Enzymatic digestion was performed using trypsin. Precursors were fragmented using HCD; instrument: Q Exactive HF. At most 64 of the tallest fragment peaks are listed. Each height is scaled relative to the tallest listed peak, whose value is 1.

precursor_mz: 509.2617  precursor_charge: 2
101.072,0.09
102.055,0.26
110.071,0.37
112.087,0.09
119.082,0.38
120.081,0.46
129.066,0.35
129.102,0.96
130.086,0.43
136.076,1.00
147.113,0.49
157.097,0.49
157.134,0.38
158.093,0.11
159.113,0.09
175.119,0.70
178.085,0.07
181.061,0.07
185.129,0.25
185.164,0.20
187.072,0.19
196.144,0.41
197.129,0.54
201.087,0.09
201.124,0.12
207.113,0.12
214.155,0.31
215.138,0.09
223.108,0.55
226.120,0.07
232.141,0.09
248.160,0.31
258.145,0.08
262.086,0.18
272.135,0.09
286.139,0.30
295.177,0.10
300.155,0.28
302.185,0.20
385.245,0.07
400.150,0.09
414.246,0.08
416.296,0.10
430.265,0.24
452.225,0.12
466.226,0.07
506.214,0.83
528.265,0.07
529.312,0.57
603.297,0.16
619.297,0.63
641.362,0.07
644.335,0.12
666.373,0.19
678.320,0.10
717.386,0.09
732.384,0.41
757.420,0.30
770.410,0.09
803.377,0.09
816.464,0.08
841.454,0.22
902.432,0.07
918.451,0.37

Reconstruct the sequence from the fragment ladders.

For the precursor at m/z 509.2617 in charge state 2+, the neutral mass is 1016.509 Da.

y series, C-terminal residue first, counted from water plus a proton (19.018):
y1 175.119: +156.101 = R
y? 506.214: +331.095 = a gap (residues unknown)
y? 619.297: +113.083 = L/I
y? 732.384: +113.087 = L/I
y? 918.451: +186.067 = maybe W, or A + D, or E + G; order not shown
From the last y ion up to MH+: 99.07 = V

Beginning at a proton (1.007), read the b ions from the N-terminus:
b? 157.097: +156.090 = maybe R, or G + V; order not shown
b? 286.139: +129.042 = E

Between the cleavages of b 157.097 and y 918.451, by the precursor mass: 57.02 = G

What the steps support is VGELL{331.095}R; they leave the rest open. Read L as L or I.

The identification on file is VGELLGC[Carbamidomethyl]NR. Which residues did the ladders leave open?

331.095 = GC[Carbamidomethyl]N (calculated 331.095)
Calculated mass 1016.507 Da; observed 1016.509 Da.

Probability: 0.99
Marked peaks:
y1 +R	175.119
y4 +GC[Carbamidomethyl]N	506.214
y5 +L	619.297
y6 +L	732.384
y8 +GE	918.451
b2 +VG	157.097
b3 +E	286.139
y1-NH3	158.093
y2-NH3	272.135
a2	129.102
a3	258.145
internal GEL	300.155
imm. E	102.055
imm. R-NH3	112.087